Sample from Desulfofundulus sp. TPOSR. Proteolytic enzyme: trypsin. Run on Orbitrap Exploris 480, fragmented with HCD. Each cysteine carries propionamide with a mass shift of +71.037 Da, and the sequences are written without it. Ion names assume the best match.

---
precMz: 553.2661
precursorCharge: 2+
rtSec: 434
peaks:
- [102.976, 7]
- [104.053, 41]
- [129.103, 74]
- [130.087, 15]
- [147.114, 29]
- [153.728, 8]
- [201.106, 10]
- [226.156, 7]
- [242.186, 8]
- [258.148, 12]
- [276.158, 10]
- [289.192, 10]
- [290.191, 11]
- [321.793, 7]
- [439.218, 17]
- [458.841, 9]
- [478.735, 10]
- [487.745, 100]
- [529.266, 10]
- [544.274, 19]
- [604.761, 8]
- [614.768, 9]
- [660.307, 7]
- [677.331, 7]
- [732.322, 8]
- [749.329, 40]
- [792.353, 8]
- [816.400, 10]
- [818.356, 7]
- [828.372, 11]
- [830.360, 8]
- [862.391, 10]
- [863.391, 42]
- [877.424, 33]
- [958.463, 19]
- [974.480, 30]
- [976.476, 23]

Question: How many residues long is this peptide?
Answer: A total of 9 residues.

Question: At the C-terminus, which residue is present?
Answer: K (lysine).

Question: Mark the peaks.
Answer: y1 at 147.114, y2 at 276.158, y6 at 749.329, y7 at 877.424, y7^2 at 439.218, y8 at 974.480, y8^2 at 487.745, b7 at 830.360, y1-H2O at 129.103, y1-NH3 at 130.087, y2-H2O at 258.148, y8-H2O^2 at 478.735, a2 at 201.106, internal PK at 226.156, imm. M at 104.053

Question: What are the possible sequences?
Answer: MPKNTEEEK, confident